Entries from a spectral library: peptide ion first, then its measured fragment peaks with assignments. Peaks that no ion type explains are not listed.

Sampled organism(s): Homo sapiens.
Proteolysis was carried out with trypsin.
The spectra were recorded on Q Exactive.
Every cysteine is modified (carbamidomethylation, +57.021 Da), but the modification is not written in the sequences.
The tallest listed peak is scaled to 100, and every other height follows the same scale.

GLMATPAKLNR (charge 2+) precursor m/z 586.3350
143.118|29.46 "a2"; 171.113|14.33 "b2"; 175.119|11.11 "y1"; 203.084|1.34 "int MA"; 302.152|18.39 "b3"
349.719|20.29 "y6^2"; 400.241|4.99 "y7^2"; 501.283|2.84 "y9^2"; 698.430|100.00 "y6"; 799.475|18.46 "y7"
870.514|36.86 "y8"; 1001.550|15.09 "y9"
Assignment confidence: 0.99